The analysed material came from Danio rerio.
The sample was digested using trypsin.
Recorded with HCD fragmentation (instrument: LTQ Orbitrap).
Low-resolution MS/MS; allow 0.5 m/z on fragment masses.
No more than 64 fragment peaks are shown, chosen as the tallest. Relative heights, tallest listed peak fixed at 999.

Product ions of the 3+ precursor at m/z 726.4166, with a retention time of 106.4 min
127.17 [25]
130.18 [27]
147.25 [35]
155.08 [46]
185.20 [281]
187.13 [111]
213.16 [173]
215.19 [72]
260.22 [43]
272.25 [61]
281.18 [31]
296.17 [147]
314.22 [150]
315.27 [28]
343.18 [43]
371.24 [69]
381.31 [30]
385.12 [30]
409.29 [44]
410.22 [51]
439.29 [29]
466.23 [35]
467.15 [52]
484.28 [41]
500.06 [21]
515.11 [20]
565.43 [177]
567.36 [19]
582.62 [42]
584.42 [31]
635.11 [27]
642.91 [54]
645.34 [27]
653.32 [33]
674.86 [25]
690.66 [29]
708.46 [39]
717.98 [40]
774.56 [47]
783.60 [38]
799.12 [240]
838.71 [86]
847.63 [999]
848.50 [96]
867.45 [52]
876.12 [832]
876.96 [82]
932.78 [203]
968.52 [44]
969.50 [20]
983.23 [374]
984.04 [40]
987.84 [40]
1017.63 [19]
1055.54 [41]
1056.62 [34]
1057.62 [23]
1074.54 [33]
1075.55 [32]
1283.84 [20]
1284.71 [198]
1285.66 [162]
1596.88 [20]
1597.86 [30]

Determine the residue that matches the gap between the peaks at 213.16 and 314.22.
Observed 101.06, residue mass 101.05, matched to threonine (T).

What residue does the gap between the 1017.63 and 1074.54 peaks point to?
The distance between the peaks is 56.91, which fits the residue mass of glycine (G), 57.02.

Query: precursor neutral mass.
2176.228 Da [(m/z − 1.00728) × 3].

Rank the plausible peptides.
VITLGPPSQPIGPIRFDEIK
Estimated confidence: 0.99

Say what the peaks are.
130.18 y1-NH3, 147.25 y1, 185.20 a2, 213.16 b2, 260.22 y2, 296.17 b3-H2O, 314.22 b3, 371.24 y3-H2O, 409.29 b4-H2O, 484.28 b5, 565.43 y15+++, 642.91 y11++, 799.12 y14++, 838.71 y15-H2O++, 847.63 y15++, 876.12 y16++, 932.78 y17++, 983.23 y18++, 1017.63 y8, 1074.54 y9, 1284.71 y11, 1285.66 y11 isotope, 1596.88 y14